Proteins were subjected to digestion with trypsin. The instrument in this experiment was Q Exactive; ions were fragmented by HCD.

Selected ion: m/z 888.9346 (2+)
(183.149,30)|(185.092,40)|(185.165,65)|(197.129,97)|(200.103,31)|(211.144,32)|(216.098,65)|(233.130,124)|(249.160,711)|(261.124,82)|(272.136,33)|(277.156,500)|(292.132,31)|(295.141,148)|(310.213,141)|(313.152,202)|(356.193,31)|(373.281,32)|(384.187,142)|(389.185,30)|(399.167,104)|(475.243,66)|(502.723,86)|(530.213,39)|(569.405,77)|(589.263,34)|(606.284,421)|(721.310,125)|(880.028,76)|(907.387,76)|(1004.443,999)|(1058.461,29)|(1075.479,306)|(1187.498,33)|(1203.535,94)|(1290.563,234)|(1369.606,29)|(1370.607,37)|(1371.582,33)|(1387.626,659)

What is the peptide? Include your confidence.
{"LYIPSQAPWDMWNR": "secure"}

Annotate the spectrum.
- internal IP-CO, 183.149
- internal PS, 185.092
- internal QA, 200.103
- internal IP, 211.144
- internal SQ, 216.098
- a2, 249.160
- y2-NH3, 272.136
- b2, 277.156
- internal PSQ-H2O, 295.141
- internal PSQ, 313.152
- internal PSQA, 384.187
- internal PWD, 399.167
- y3, 475.243
- y7++, 502.723
- y4, 606.284
- y5, 721.310
- y6, 907.387
- y7, 1004.443
- y8-NH3, 1058.461
- y8, 1075.479
- y9, 1203.535
- y10, 1290.563
- y11-H2O, 1369.606
- y11-NH3, 1370.607
- y11, 1387.626

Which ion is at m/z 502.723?
For m/z 502.723, the assignment is y7++: the last 7 residues (PWDMWNR), charge 2+.

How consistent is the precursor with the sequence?
The m/z should be 888.9300 in theory, so the error is +5.2 ppm.

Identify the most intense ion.
The signal at m/z 1004.443 is annotated y7: the last 7 residues (PWDMWNR), charge 1+.